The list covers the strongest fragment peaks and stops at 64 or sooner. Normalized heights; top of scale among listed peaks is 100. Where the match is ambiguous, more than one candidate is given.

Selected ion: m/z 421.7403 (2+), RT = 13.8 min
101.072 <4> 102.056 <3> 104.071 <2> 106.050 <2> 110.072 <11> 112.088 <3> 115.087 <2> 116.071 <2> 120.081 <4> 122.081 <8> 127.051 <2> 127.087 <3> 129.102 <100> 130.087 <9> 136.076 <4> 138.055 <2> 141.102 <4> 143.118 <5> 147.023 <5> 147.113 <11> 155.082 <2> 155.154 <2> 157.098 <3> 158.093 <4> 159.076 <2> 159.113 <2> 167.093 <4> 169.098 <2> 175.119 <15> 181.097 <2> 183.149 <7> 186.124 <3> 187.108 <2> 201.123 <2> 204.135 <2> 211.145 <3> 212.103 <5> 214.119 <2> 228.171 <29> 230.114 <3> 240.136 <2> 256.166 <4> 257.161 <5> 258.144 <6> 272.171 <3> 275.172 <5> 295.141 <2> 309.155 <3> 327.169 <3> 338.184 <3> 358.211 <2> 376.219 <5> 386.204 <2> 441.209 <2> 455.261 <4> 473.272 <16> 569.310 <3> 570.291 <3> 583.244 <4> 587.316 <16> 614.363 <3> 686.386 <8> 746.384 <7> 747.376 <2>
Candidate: (cam)-VVNPTQK (confidence 85%)
Mods: carbamidomethylation on the N-terminus | Precursor mass error: +0.3 ppm | Intensity explained: 64% | Cleavages seen: 6 of 6 | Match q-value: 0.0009 | Precursor neutral mass: 841.466 Da | Order not shown by the fragments: none
Ions assigned:
* 101.072 = imm. Q
* 129.102 = a1
* 130.087 = y1-NH3
* 147.113 = y1
* 157.098 = b1
* 186.124 = VN-CO internal
* 212.103 = NP internal
* 214.119 = VN internal
* 228.171 = a2
* 230.114 = TQ internal
* 256.166 = b2
* 257.161 = y2-H2O
* 258.144 = y2-NH3
* 275.172 = y2
* 309.155 = PTQ-H2O internal
* 327.169 = PTQ internal
* 358.211 = y3-H2O
* 376.219 = y3
* 441.209 = NPTQ internal
* 455.261 = y4-H2O
* 473.272 = y4
* 569.310 = y5-H2O
* 570.291 = y5-NH3
* 587.316 = y5
* 686.386 = y6

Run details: The peptides come from proteins digested with trypsin. Instrument | Q Exactive HF-X.